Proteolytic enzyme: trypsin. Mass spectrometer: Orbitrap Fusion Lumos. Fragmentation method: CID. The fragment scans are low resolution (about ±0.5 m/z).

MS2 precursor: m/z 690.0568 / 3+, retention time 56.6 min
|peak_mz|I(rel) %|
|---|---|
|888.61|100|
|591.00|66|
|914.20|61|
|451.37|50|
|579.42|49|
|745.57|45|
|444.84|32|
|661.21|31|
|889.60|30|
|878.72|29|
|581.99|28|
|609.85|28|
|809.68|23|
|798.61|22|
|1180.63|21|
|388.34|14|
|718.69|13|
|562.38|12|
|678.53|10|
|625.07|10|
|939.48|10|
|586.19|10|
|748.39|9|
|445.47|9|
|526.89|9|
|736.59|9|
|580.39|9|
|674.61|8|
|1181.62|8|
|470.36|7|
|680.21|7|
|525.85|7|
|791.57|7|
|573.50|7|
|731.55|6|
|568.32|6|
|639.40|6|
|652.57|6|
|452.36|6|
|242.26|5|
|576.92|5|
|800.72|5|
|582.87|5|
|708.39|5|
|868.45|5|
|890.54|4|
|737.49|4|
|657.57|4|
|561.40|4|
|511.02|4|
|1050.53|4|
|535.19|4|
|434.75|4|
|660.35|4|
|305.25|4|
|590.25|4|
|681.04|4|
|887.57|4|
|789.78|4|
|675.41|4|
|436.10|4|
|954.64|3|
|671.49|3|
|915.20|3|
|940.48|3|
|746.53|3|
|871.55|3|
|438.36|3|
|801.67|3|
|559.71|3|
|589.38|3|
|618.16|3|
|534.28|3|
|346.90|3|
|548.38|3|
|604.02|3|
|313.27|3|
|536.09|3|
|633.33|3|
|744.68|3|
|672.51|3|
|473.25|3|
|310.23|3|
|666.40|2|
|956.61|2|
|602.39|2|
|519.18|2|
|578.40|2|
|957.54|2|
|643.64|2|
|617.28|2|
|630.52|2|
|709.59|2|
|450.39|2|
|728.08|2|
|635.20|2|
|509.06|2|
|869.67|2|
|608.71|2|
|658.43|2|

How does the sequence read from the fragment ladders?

Charge 3+ and m/z 690.0568 put the neutral mass of the precursor at 2067.149 Da.

The y ladder begins at 19.018 (water plus a proton) and is read from the C-terminus:
y1 451.37: +432.35 = K(+304.21)
y2 579.42: +128.05 = Q
y4 791.57: +212.15 = a gap that may be D + P, or L/I + V (this step gives no order)
y5 888.61: +97.04 = P
Whole peptide (MH+) minus the last y ion: 1179.55 = a gap of unknown composition

b fragments, read from the N-terminus, starting with one proton (1.007):
b2 242.26: +241.25 = a gap that may be L/I + Q (this step gives no order)
b3 313.27: +71.01 = A
b4 473.25: +159.98 = C(+57.02)
b5 633.33: +160.08 = C(+57.02)
b6 748.39: +115.06 = D
b7 1180.63: +432.24 = K(+304.21)

So far the sequence reads <241.25>AC(cam)C(cam)DK(tmtpro)P<212.15>QK(tmtpro), with masses in place of the unread parts.

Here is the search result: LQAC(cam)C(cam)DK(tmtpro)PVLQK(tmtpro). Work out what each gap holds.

The gap of 241.25 is LQ, calculated 241.143.
The gap of 212.15 is VL, calculated 212.152.
Its calculated mass is 2067.147 Da, and the precursor gives 2067.149.

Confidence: secure
Explained peaks: y1 at 451.37, y2 at 579.42, y4 at 791.57, y5 at 888.61, y5(2+) at 444.84, y6(2+) at 661.21, y7(2+) at 718.69, y8(2+) at 798.61, y9(2+) at 878.72, y9(3+) at 586.19, y10(2+) at 914.20, y10(3+) at 609.85, b2 at 242.26, b3 at 313.27, b4 at 473.25, b5 at 633.33, b6 at 748.39, b7 at 1180.63, b7(2+) at 591.00, b8(2+) at 639.40, b10(2+) at 745.57, b11(2+) at 809.68, y2-H2O at 561.40, y2-NH3 at 562.38, y5-NH3 at 871.55, b7-H2O(2+) at 581.99, b10-H2O(2+) at 736.59, y1 M+1 at 452.36, y2 M+1 at 580.39, y5 M+1 at 889.60, b7 M+1 at 1181.62